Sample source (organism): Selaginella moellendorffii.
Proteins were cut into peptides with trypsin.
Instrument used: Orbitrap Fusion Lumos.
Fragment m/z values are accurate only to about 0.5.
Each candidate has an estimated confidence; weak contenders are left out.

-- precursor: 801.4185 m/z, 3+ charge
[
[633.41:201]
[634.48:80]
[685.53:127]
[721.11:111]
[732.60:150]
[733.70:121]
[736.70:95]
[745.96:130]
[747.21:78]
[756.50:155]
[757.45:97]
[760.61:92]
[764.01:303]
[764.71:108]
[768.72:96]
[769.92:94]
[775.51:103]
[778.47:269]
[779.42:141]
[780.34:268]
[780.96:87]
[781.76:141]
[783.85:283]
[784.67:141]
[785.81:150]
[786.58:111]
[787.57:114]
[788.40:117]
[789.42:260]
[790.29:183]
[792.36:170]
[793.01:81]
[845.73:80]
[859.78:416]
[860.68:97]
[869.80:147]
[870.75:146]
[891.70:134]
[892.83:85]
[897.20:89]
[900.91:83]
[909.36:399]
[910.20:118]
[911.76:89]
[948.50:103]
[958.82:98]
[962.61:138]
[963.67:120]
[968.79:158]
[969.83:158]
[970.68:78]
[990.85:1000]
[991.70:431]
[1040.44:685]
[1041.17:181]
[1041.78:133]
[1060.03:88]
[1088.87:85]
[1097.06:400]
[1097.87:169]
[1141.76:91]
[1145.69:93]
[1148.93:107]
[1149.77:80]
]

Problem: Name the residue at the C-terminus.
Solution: Arginine, i.e. R.

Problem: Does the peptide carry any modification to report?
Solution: Affirmative: oxidation on M16.

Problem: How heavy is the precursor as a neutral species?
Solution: 2401.234 Da, the result of (m/z minus 1.00728) times 3.

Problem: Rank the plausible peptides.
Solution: LPIVYVVENNLWAIGM[+15.9949]DHFR (0.99)

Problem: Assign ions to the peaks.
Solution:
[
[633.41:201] ?
[634.48:80] ?
[685.53:127] b6+
[721.11:111] b12++ or y5+
[732.60:150] ?
[733.70:121] ?
[736.70:95] ?
[745.96:130] ?
[747.21:78] ?
[756.50:155] b13++ or a7+
[757.45:97] ?
[760.61:92] ?
[764.01:303] y19+++
[764.71:108] ?
[768.72:96] ?
[769.92:94] ?
[775.51:103] ?
[778.47:269] y6+
[779.42:141] y6+ iso1
[780.34:268] ?
[780.96:87] ?
[781.76:141] ?
[783.85:283] ?
[784.67:141] ?
[785.81:150] ?
[786.58:111] ?
[787.57:114] ?
[788.40:117] ?
[789.42:260] ?
[790.29:183] ?
[792.36:170] ?
[793.01:81] ?
[845.73:80] ?
[859.78:416] y14++
[860.68:97] ?
[869.80:147] ?
[870.75:146] ?
[891.70:134] ?
[892.83:85] ?
[897.20:89] ?
[900.91:83] ?
[909.36:399] y15++
[910.20:118] ?
[911.76:89] ?
[948.50:103] ?
[958.82:98] ?
[962.61:138] y8+
[963.67:120] ?
[968.79:158] ?
[969.83:158] ?
[970.68:78] ?
[990.85:1000] y16++
[991.70:431] ?
[1040.44:685] y17++
[1041.17:181] b18++
[1041.78:133] ?
[1060.03:88] ?
[1088.87:85] ?
[1097.06:400] ?
[1097.87:169] ?
[1141.76:91] b10+
[1145.69:93] ?
[1148.93:107] ?
[1149.77:80] ?
]

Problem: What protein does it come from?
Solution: Pyruvate dehydrogenase E1 component subunit alpha (SELMODRAFT_227859, D8RDB6), residues 255 to 274; number of other genes with the same peptide: 1.

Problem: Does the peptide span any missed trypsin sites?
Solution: None present.

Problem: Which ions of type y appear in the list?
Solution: y6, y8, y14, y15, y16, y17 and y19.